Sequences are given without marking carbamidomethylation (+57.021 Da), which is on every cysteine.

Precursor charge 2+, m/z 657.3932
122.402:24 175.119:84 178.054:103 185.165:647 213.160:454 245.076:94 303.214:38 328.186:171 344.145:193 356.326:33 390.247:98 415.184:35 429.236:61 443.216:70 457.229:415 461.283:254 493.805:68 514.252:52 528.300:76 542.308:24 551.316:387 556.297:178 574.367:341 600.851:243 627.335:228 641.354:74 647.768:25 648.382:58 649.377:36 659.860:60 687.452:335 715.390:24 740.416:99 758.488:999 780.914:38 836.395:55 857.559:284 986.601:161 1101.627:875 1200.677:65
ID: IVDEVAIIASKR
Certainty: 0.99
Competing matches: n/a
Modified residues: none | Formula: C58H104N16O18 | Matched intensity: 92% | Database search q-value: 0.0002 | Measured neutral mass: 1312.772 Da | Order taken from the database: none
Marked peaks: y1 +R 175.12, y2 +K 303.21, y3 +S 390.25, y4 +A 461.28, y5 +I 574.37, y6 +I 687.45, y7 +A 758.49, y8 +V 857.56, y9 +E 986.60, y9++ 493.81, y10 +D 1101.63, y10++ 551.32, y11++ +V 600.85, b2 +IV 213.16, b3 +D 328.19, b4 +E 457.23, b5 +V 556.30, b6 +A 627.34, b7 +I 740.42, y10-H2O++ 542.31, a2 185.17, a4 429.24, a5 528.30, precursor-H2O++ 648.38, internal-DE 245.08, internal-VDE 344.15, internal-DEVA 415.18, internal-VDEV 443.22

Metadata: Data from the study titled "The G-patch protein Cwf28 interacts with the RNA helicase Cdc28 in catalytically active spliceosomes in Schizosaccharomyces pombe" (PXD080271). Sample species: Schizosaccharomyces pombe. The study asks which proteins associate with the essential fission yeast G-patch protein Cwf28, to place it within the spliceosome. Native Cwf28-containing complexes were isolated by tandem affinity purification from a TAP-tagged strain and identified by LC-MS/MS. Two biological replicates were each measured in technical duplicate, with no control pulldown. Sample conditions: strain: h- cwf28-TAP::KanMX4; genotype: Cwf28 C-terminally TAP-tagged; material: tandem affinity purification eluate from cells; treatment: bait: Cwf28-TAP; medium: YE + 5S, 32 °C; extract: tandem affinity purification, tryptic digest. Digestion protease: trypsin. Instrument used: LTQ Orbitrap Elite. Fragmentation used: HCD.